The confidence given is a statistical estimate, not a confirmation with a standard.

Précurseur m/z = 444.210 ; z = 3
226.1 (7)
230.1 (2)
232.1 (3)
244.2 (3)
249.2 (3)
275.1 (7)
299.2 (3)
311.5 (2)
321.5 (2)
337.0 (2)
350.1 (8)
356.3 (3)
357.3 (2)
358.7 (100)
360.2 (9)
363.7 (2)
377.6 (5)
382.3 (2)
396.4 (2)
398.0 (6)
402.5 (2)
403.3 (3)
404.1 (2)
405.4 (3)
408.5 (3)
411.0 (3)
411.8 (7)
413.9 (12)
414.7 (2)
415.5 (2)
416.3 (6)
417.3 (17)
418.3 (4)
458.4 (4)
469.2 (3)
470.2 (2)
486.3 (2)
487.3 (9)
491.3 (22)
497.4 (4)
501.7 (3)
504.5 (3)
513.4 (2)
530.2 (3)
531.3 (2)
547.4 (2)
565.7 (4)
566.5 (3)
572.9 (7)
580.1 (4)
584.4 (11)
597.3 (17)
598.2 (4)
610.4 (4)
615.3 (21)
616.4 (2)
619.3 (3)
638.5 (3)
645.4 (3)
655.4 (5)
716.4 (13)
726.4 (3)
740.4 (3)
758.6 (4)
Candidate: ADTQAQPQMQGR
Match confidence: 0.99
Elemental formula: C52H87N19O20S | Theoretical neutral mass: 1329.6095 Da | Intensity explained: 56% | Bonds covered: 8 of 11 | Organism: Mus musculus
Peak labels:
226.1 (7) "?"
230.1 (2) "?"
232.1 (3) "y2"
244.2 (3) "?"
249.2 (3) "?"
275.1 (7) "?"
299.2 (3) "?"
311.5 (2) "?"
321.5 (2) "?"
337.0 (2) "?"
350.1 (8) "?"
356.3 (3) "?"
357.3 (2) "?"
358.7 (100) "y6^2+"
360.2 (9) "y3"
363.7 (2) "?"
377.6 (5) "?"
382.3 (2) "?"
396.4 (2) "?"
398.0 (6) "?"
402.5 (2) "?"
403.3 (3) "?"
404.1 (2) "?"
405.4 (3) "?"
408.5 (3) "?"
411.0 (3) "?"
411.8 (7) "?"
413.9 (12) "y7-18^2+"
414.7 (2) "?"
415.5 (2) "?"
416.3 (6) "b4"
417.3 (17) "?"
418.3 (4) "?"
458.4 (4) "?"
469.2 (3) "b5-18"
470.2 (2) "?"
486.3 (2) "?"
487.3 (9) "b5"
491.3 (22) "y4"
497.4 (4) "?"
501.7 (3) "?"
504.5 (3) "?"
513.4 (2) "?"
530.2 (3) "?"
531.3 (2) "?"
547.4 (2) "?"
565.7 (4) "?"
566.5 (3) "?"
572.9 (7) "y10^2+"
580.1 (4) "?"
584.4 (11) "?"
597.3 (17) "b6-18"
598.2 (4) "b6-18 13C"
610.4 (4) "?"
615.3 (21) "b6"
616.4 (2) "b6 13C"
619.3 (3) "y5"
638.5 (3) "?"
645.4 (3) "?"
655.4 (5) "?"
716.4 (13) "y6"
726.4 (3) "?"
740.4 (3) "?"
758.6 (4) "?"

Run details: The study covers Mus musculus and Rattus norvegicus. Conditions of this sample: material: brain membrane fraction; treatment: affinity purification with anti-NXPH1; method: Orbitrap Elite, CID top10. The protease here was trypsin. Fragmentation | CID. Fragment masses are of low resolution, good to about 0.5 m/z.